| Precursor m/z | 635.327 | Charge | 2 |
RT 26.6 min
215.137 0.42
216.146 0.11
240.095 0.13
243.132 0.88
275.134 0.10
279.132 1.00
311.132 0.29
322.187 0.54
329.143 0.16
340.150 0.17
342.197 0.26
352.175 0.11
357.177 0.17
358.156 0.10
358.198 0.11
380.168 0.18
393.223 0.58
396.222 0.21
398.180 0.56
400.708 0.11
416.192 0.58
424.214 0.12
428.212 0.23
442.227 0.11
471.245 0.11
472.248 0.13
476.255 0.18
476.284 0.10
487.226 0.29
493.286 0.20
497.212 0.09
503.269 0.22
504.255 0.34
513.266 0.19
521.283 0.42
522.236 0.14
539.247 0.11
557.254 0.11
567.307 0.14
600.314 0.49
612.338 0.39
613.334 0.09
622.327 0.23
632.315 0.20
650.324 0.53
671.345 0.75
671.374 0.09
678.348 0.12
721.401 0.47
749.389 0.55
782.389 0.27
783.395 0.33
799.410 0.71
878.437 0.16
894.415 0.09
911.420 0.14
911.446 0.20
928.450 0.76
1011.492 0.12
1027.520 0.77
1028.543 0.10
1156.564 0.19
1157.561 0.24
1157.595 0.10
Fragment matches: {"y2": 279.132, "y3": 416.192, "y4": 487.226, "y5": 600.314, "y6": 671.345, "y7": 799.410, "y8": 928.450, "y9": 1027.520, "y10": 1156.564, "b2": 243.132, "b3": 342.197, "b4": 471.245, "y3-18": 398.180, "y7-17": 782.389, "y8-17": 911.420, "a2": 215.137, "internal EQA-18": 311.132, "internal LAH": 322.187, "internal EQA": 329.143, "internal VEQ": 357.177, "internal ALAH": 393.223, "internal VEQA": 428.212, "internal EQAL": 442.227, "y10 iso1": 1157.561}
Proposed sequence: IEVEQALAHPY
Assignment confidence: secure
Explained intensity: 58% | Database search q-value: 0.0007 | Protein match: Mitogen-activated protein kinase 1 (Mapk1, P63085) | Species: Mus musculus | Measured neutral mass: 1268.639 Da | Order taken from the database: P10-Y11

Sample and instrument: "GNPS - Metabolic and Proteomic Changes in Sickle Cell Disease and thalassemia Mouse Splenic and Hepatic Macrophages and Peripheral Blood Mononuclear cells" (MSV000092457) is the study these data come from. The biological material was derived from Mus musculus. Recorded for this sample: material: spleen macrophages; health: beta-thalassemia; genotype: Hbbth3/+ (heterozygous beta1/beta2 globin deletion). Digest: trypsin. Instrument used: timsTOF Pro 2.